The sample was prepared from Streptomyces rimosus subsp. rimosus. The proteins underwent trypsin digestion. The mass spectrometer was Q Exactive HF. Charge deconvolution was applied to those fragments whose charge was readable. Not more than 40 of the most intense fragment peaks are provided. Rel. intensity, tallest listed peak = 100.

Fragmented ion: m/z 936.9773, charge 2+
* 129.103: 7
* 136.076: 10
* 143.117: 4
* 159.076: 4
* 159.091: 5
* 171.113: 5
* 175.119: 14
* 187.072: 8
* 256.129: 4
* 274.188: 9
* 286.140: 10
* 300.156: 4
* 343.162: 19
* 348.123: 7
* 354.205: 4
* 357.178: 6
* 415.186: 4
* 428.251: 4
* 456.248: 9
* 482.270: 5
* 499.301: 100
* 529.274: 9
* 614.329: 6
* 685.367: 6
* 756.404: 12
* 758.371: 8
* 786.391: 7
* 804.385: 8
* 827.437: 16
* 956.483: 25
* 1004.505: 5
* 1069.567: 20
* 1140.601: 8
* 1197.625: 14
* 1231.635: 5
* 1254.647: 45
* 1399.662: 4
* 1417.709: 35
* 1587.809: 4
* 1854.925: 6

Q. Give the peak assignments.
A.
- 175.119: y1
- 274.188: y2
- 499.301: y4
- 614.329: y5
- 685.367: y6
- 756.404: y7
- 827.437: y8
- 956.483: y9
- 1069.567: y10
- 1140.601: y11
- 1197.625: y12
- 1254.647: y13
- 1417.709: y14
- 1587.809: y16
- 187.072: b2
- 286.140: b3
- 343.162: b4
- 456.248: b5
- 804.385: b9
- 482.270: y4-NH3
- 159.076: a2
- 428.251: a5
- 143.117: AV-CO internal
- 171.113: AV internal
- 136.076: immonium Y

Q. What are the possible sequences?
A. DAVGLYGGAIEAAADPQVR, firm

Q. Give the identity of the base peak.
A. What appears at m/z 499.301 is y4, namely the last 4 residues (PQVR), charge 1+.